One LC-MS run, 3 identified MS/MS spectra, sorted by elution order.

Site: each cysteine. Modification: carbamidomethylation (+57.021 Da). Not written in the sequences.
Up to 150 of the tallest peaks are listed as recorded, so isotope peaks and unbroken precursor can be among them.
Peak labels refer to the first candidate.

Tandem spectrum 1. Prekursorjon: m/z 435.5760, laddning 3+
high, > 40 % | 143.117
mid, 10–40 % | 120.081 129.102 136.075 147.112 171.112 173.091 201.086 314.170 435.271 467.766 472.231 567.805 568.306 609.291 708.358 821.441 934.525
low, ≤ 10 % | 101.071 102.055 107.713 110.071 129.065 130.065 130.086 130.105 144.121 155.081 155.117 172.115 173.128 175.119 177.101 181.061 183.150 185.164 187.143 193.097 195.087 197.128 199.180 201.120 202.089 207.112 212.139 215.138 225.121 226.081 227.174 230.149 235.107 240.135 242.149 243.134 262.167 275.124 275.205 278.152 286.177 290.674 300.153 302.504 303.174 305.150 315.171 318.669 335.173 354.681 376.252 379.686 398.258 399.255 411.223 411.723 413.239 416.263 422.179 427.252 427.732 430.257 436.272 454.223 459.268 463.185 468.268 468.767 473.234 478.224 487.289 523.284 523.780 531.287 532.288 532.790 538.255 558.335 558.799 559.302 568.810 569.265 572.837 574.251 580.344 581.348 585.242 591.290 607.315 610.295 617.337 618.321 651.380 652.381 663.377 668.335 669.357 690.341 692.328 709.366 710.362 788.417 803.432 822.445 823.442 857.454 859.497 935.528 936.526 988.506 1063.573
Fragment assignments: 147.11 (y1); 278.15 (y2); 335.17 (y3); 472.23 (y4); 609.29 (y5); 305.15 (y5²⁺); 708.36 (y6); 354.68 (y6²⁺); 821.44 (y7); 411.22 (y7²⁺); 934.53 (y8); 467.77 (y8²⁺); 1063.57 (y9); 532.29 (y9²⁺); 567.81 (y10²⁺); 617.34 (y11²⁺); 171.11 (b2); 242.15 (b3); 129.10 (y1-H2O); 130.09 (y1-NH3); 454.22 (y4-H2O); 523.28 (y9-H2O²⁺); 558.80 (y10-H2O²⁺); 143.12 (a2); 173.09 (internal-AE-CO); 195.09 (internal-HG); 199.18 (internal-LL-CO); 201.09 (internal-AE); 215.14 (internal-EL-CO); 225.12 (internal-EL-H2O); 227.17 (internal-LL); 243.13 (internal-EL); 275.12 (internal-HH); 300.15 (internal-VAE); 314.17 (internal-AEL); 413.24 (internal-VAEL); 427.25 (internal-AELL); 463.19 (internal-HHGM); 102.06 (imm. E); 110.07 (imm. H); 130.11 (y1-H2O+i); 144.12 (a2+i); 172.12 (b2+i); 202.09 (internal-AE+i); 315.17 (internal-AEL+i); 411.72 (y7²⁺+i); 468.27 (y8²⁺+i); 468.77 (y8²⁺+2i); 473.23 (y4+i); 532.79 (y9²⁺+i); 559.30 (y10-H2O²⁺+i); 568.31 (y10²⁺+i); 568.81 (y10²⁺+2i); 610.30 (y5+i); 709.37 (y6+i); 822.45 (y7+i); 823.44 (y7+2i); 935.53 (y8+i); 936.53 (y8+2i)
Sequence: AVAELLVHHGMK
Posterior probability: 0.99
Explained intensity: 73% | Cleavages seen: 11 of 11 | From protein: Uncharacterized protein (100121819, A0A7M6W5T7) | Residues the ladder does not order: none

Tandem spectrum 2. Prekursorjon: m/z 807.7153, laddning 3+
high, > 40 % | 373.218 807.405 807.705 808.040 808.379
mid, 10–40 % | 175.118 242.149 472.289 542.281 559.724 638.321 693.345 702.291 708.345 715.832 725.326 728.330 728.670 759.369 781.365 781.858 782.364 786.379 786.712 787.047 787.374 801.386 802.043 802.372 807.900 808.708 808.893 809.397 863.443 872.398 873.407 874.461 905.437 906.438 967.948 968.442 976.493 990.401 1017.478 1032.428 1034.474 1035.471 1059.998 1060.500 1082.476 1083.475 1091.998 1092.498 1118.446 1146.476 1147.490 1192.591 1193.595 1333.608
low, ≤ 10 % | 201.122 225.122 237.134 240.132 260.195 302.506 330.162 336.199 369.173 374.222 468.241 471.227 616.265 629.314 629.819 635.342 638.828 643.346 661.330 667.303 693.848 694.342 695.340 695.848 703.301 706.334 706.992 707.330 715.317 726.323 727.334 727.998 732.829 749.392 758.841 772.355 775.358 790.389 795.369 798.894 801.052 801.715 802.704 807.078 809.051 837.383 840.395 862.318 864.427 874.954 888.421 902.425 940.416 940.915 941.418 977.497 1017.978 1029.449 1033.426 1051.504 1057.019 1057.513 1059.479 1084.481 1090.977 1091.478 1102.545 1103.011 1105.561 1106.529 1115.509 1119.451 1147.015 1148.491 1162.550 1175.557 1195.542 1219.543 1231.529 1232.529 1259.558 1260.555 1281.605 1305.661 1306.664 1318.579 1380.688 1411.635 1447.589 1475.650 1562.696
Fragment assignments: 260.20 (y2); 725.33 (y6); 872.40 (y7); 1032.43 (y8); 1146.48 (y9); 1259.56 (y10); 758.84 (y12²⁺); 940.42 (y15²⁺); 1147.02 (y19²⁺); 542.28 (b5); 643.35 (b6); 905.44 (b8); 1034.47 (b9); 1162.55 (b10); 638.32 (b11²⁺); 775.36 (b13²⁺); 661.33 (y6-CH4SO); 707.33 (y6-H2O); 1082.48 (y9-CH4SO); 888.42 (b8-NH3); 629.31 (b11-H2O²⁺); 840.40 (b14-NH3²⁺); 786.38 (p-CH4SO³⁺); 802.04 (p-NH3³⁺); 807.71 (p³⁺); 629.82 (b11-H2O²⁺+i); 638.83 (b11²⁺+i); 726.32 (y6+i); 786.71 (p-CH4SO³⁺+i); 787.05 (p-CH4SO³⁺+2i); 802.37 (p-NH3³⁺+i); 802.70 (p-NH3³⁺+2i); 808.04 (p³⁺+i); 808.38 (p³⁺+2i); 808.71 (p³⁺+3i); 873.41 (y7+i); 906.44 (b8+i); 940.92 (y15²⁺+i); 941.42 (y15²⁺+2i); 1033.43 (y8+i); 1035.47 (b9+i); 1083.48 (y9-CH4SO+i); 1084.48 (y9-CH4SO+2i); 1260.56 (y10+i)
Sequence: KGEQVTFDEKLNCFSACM(+15.99)LK
Posterior probability: 0.99
Explained intensity: 38% | Cleavages seen: 11 of 19 | From protein: Putative odorant binding protein 18 (OBP18, G8B1M3) | Residues the ladder does not order: G2-V5, F7-D8, S15-M18, L19-K20
Probable second peptide in the scan: NRAEACCQQLSELNNYVPTR/3 at m/z 808.38, with 175.12 (y1); 373.22 (y3); 471.23 (b4); 472.29 (y4); 702.29 (b6); 749.39 (y6); 1105.56 (y9); 1118.45 (b9); 1192.59 (y10); 1231.53 (b10)

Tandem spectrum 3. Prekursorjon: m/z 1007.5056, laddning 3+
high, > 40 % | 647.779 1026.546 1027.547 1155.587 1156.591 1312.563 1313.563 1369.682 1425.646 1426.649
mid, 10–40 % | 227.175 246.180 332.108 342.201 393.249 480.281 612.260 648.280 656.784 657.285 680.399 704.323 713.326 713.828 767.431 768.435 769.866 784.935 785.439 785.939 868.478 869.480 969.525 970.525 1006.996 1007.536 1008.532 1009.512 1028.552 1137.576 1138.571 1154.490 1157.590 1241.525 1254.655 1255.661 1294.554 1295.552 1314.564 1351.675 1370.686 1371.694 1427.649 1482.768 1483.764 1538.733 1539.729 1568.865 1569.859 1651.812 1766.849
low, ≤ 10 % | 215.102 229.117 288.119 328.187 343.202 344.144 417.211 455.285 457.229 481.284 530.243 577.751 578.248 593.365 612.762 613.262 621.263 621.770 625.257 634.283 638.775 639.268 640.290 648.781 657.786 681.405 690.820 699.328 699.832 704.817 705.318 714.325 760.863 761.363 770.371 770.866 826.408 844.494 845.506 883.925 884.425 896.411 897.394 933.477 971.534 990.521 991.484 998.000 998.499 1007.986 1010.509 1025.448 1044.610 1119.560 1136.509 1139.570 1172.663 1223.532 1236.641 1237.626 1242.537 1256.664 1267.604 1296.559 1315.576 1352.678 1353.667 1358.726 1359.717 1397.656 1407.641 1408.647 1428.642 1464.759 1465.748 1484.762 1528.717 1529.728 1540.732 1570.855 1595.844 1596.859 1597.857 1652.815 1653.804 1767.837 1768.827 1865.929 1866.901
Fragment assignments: 246.18 (y2); 393.25 (y3); 480.28 (y4); 593.37 (y5); 680.40 (y6); 767.43 (y7); 868.48 (y8); 969.53 (y9); 1026.55 (y10); 1155.59 (y11); 1254.66 (y12); 1369.68 (y13); 1482.77 (y14); 1595.84 (y15); 288.12 (b3); 530.24 (b5); 897.39 (b8); 1025.45 (b9); 1154.49 (b10); 577.75 (b10²⁺); 1241.53 (b11); 621.26 (b11²⁺); 1312.56 (b12); 656.78 (b12²⁺); 1425.65 (b13); 713.33 (b13²⁺); 1538.73 (b14); 769.87 (b14²⁺); 1651.81 (b15); 826.41 (b15²⁺); 1766.85 (b16); 883.93 (b16²⁺); 1009.51 (y10-NH3); 1137.58 (y11-H2O); 1236.64 (y12-H2O); 1237.63 (y12-NH3); 1351.68 (y13-H2O); 1464.76 (y14-H2O); 612.26 (b11-H2O²⁺); 1294.55 (b12-H2O); 647.78 (b12-H2O²⁺); 1407.64 (b13-H2O); 704.32 (b13-H2O²⁺); 760.86 (b14-H2O²⁺); 761.36 (b14-NH3²⁺); 1397.66 (a13); 215.10 (internal-DV); 227.18 (internal-II); 229.12 (internal-LD); 328.19 (internal-LDV); 342.20 (internal-ILD); 344.14 (internal-DVE); 455.29 (internal-IILD); 457.23 (internal-LDVE); 343.20 (internal-ILD+i); 481.28 (y4+i); 578.25 (b10²⁺+i); 612.76 (b11-H2O²⁺+i); 613.26 (b11-H2O²⁺+2i); 621.77 (b11²⁺+i); 648.28 (b12-H2O²⁺+i); 648.78 (b12-H2O²⁺+2i); 657.29 (b12²⁺+i); 657.79 (b12²⁺+2i); 681.41 (y6+i); 713.83 (b13²⁺+i); 714.33 (b13²⁺+2i); 768.44 (y7+i); 770.37 (b14²⁺+i); 770.87 (b14²⁺+2i); 869.48 (y8+i); 884.43 (b16²⁺+i); 970.53 (y9+i); 971.53 (y9+2i); 1010.51 (y10-NH3+i); 1027.55 (y10+i); 1028.55 (y10+2i); 1138.57 (y11-H2O+i); 1139.57 (y11-H2O+2i); 1156.59 (y11+i); 1157.59 (y11+2i); 1242.54 (b11+i); 1255.66 (y12+i); 1256.66 (y12+2i); 1295.55 (b12-H2O+i); 1296.56 (b12-H2O+2i); 1313.56 (b12+i); 1314.56 (b12+2i); 1315.58 (b12+3i); 1352.68 (y13-H2O+i); 1370.69 (y13+i); 1371.69 (y13+2i); 1408.65 (b13-H2O+i); 1426.65 (b13+i); 1427.65 (b13+2i); 1428.64 (b13+3i); 1483.76 (y14+i); 1484.76 (y14+2i); 1539.73 (b14+i); 1540.73 (b14+2i); 1596.86 (y15+i); 1597.86 (y15+2i); 1652.82 (b15+i)
Sequence: SAEELTEHQESAIILDVEGTTSSISFVK
Posterior probability: 0.99
Explained intensity: 80% | Cleavages seen: 21 of 27 | From protein: Enolase-phosphatase E1 (A0A7M7Q3N3) | Residues the ladder does not order: S1-E3, E4-L5, T6-H8, V27-K28

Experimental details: Sampled organism(s): Nasonia vitripennis. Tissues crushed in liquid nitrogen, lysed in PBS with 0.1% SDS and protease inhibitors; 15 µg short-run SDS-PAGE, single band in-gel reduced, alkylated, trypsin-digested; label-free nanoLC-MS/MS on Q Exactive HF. Cleavage enzyme: trypsin. Which instrument? Q Exactive HF.